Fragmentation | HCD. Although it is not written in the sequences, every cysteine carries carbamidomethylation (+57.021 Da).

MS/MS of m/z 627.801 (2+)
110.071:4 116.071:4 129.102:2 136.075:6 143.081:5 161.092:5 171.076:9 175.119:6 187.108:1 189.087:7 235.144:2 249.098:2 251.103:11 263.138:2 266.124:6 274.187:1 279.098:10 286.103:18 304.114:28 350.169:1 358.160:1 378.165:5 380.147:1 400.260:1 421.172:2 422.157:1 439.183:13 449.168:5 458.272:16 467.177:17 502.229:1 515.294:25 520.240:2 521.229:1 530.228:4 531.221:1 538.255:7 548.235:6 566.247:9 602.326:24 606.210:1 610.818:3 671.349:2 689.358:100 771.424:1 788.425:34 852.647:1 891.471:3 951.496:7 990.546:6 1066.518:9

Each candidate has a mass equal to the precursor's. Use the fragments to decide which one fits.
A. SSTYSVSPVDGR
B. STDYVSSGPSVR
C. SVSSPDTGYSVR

Option B, STDYVSSGPSVR. b and y ion matches: 2 for A, 13 for B and 3 for C.

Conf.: 0.99
Peak identities:
136.075 imm Y
161.092 a2+
171.076 b2-H2O+
175.119 y1+
187.108 int. VS
189.087 b2+
235.144 int. YV-CO
251.103 int. DY-CO
263.138 int. YV
274.187 y2+
279.098 int. DY
286.103 b3-H2O+
304.114 b3+
350.169 int. YVS
378.165 int. DYV
380.147 int. TDY
439.183 a4+
449.168 b4-H2O+
458.272 y4+
467.177 b4+
515.294 y5+
538.255 a5+
548.235 b5-H2O+
566.247 b5+
602.326 y6+
671.349 y7-H2O+
689.358 y7+
788.425 y8+
951.496 y9+
1066.518 y10+